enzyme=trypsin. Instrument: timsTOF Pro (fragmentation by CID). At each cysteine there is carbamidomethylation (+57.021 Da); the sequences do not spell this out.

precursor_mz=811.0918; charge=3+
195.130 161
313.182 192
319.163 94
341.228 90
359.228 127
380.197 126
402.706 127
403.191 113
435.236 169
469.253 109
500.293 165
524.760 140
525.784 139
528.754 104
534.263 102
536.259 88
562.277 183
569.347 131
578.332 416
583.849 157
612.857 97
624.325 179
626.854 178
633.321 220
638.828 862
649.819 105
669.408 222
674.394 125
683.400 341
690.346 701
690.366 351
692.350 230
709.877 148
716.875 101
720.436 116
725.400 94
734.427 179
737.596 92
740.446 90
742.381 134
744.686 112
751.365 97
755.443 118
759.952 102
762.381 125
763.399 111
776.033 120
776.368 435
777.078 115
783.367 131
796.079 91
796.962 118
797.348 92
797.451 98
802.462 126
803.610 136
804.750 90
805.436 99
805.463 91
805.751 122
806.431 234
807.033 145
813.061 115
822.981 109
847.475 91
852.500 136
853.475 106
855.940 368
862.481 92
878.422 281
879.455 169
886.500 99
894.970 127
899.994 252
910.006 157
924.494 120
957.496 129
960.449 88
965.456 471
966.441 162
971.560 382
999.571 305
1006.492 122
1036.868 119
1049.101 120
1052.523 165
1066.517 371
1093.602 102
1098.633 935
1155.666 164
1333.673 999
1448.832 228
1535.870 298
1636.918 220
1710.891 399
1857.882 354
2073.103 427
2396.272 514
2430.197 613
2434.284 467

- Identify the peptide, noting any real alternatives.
  ASSLGAKPSSLVGPLTSTSGALNCR (prob. 0.99)

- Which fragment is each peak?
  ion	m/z
y_13	1333.673
b_12	1098.633
y_12++	638.828
y_6	690.346
y_9	965.456
y_21	2073.103
b_13++	578.332
a_11	971.560
y_10	1066.517
b_15++	683.400
b_11	999.571
b_17-H2O	1535.870
y_8	878.422
b_20++	899.994
b_16-H2O	1448.832
y_5	633.321
b_18-H2O	1636.918
b_14++	626.854
b_15-H2O++	674.394
y_22++	1093.602
y_14++	716.875
precursor-NH3+++	805.436
b_19-H2O++	862.481